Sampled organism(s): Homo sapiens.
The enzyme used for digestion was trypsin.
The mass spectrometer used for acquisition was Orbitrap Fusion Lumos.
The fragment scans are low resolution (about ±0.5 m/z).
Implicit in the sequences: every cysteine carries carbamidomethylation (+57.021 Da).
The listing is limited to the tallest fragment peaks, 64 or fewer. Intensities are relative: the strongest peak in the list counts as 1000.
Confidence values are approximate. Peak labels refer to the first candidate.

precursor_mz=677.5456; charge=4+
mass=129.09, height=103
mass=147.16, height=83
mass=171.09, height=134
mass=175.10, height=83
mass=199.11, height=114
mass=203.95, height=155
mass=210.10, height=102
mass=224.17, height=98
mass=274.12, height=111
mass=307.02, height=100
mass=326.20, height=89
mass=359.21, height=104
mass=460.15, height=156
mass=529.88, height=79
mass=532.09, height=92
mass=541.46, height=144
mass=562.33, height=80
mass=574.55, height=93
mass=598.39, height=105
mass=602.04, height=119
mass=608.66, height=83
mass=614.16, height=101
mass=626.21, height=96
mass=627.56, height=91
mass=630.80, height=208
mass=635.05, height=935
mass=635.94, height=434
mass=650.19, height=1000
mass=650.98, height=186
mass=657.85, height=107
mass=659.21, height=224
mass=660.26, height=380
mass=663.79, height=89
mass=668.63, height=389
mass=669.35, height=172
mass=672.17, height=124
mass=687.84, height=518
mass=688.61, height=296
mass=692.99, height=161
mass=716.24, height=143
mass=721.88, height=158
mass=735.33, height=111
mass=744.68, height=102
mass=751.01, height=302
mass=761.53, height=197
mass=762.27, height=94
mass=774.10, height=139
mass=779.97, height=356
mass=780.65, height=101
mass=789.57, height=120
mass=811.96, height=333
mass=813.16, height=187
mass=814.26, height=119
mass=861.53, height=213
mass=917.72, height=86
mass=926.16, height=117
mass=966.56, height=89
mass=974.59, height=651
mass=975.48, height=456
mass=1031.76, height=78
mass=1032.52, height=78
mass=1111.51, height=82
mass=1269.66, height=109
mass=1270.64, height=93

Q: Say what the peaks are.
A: 175.10 y1 +R, 598.39 y6, 735.33 y7 +H, 1269.66 y11, 692.99 y12^2 +D, 761.53 y13^2 +H, 811.96 y14^2 +T, 861.53 y15^2 +V, 926.16 y16^2 +E, 974.59 y17^2 +P, 650.19 y17^3, 1031.76 y18^2 +N, 721.88 y19^3 +T, 751.01 y20^3 +S, 779.97 y21^3 +S, 1270.64 y11 13C

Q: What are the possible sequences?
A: DGPTSSTNPEVTHDPCNYHSHAGAR
Match confidence: secure, 99%
Also possible: none

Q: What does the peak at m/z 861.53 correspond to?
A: At m/z 861.53 the ion is y15^2, which denotes the last 15 residues (VTHDPCNYHSHAGAR), charge 2+.